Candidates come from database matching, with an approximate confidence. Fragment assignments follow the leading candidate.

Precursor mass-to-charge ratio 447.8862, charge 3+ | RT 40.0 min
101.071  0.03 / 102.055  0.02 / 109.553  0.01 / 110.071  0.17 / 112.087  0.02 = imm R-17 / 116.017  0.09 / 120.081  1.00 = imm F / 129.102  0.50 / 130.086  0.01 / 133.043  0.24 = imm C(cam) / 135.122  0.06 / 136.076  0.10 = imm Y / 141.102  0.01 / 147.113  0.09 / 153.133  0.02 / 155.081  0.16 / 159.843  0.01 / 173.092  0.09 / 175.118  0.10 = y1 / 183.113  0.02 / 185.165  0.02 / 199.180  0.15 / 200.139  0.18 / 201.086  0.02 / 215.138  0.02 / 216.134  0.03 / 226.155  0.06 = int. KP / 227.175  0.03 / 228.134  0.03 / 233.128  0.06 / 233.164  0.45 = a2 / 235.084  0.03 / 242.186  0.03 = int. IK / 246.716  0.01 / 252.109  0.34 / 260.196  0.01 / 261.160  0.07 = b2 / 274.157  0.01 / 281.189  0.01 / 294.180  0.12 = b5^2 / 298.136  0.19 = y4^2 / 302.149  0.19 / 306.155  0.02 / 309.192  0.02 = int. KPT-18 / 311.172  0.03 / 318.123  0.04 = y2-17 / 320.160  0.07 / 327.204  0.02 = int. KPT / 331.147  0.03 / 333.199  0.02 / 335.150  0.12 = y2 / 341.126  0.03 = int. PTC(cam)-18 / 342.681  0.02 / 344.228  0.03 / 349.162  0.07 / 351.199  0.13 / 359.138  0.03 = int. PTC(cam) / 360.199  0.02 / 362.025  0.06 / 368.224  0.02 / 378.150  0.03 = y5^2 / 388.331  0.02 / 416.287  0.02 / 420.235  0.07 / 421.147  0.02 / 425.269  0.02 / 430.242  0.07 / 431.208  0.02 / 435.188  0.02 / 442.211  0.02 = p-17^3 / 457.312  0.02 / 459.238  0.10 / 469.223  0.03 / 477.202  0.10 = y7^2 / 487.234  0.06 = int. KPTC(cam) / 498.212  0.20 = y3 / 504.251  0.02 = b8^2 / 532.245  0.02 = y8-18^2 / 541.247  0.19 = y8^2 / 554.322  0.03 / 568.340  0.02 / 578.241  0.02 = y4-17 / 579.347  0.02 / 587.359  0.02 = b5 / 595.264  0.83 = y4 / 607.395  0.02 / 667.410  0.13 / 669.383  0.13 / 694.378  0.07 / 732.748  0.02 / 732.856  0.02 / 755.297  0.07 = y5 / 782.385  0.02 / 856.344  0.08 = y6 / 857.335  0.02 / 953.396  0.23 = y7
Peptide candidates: {"FIKPTC(cam)PYC(cam)R": "very high"}
Mods: carbamidomethylation on C6 and carbamidomethylation on C9
Organism: Homo sapiens
Residues whose order the peaks leave open: F1-I2

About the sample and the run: This one is from Homo sapiens. The sample: strain: HCA2-hTert; material: primary fibroblasts; genotype: ATG7 knockout; treatment: heavy SILAC labeling (13C6 Arg, 13C6 Lys); time: 2 days of labeling; medium: SILAC MEM with 15% dialyzed FBS; setting: confluent quiescent culture. Fragment ions were generated by HCD.